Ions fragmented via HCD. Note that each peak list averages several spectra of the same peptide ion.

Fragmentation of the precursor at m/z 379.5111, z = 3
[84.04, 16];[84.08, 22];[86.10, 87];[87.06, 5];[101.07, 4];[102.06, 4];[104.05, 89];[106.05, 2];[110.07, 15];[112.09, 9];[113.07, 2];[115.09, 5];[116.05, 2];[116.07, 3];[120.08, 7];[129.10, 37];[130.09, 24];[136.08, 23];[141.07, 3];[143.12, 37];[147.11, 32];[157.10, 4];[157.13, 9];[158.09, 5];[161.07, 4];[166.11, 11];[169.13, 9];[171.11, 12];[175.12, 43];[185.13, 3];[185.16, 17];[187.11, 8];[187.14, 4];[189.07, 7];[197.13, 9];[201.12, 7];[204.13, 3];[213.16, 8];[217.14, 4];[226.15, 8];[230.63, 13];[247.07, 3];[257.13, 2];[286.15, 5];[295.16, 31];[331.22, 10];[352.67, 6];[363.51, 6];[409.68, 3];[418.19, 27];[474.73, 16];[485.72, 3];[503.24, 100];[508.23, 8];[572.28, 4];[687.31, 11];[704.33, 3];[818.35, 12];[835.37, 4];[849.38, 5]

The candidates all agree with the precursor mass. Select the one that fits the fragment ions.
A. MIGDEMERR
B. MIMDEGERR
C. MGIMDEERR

Best fit: C
Count of matched b and y ions: 7 for A, 5 for B and 12 for C.

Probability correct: 99%
Fragment matches: 175.12 is y1; 331.22 is y2; 166.11 is y2²⁺; 230.63 is y3²⁺; 295.16 is y4²⁺; 704.33 is y5; 352.67 is y5²⁺; 835.37 is y6; 418.19 is y6²⁺; 474.73 is y7²⁺; 503.24 is y8²⁺; 189.07 is b2; 158.09 is y1-NH3; 572.28 is y4-NH3; 286.15 is y4-H2O²⁺; 687.31 is y5-NH3; 818.35 is y6-NH3; 409.68 is y6-NH3²⁺; 161.07 is a2; 143.12 is GI-CO internal; 171.11 is GI internal; 247.07 is MD internal; 84.04 is immonium E-H2O; 86.10 is immonium L/I; 102.06 is immonium E; 104.05 is immonium M; 112.09 is immonium R-NH3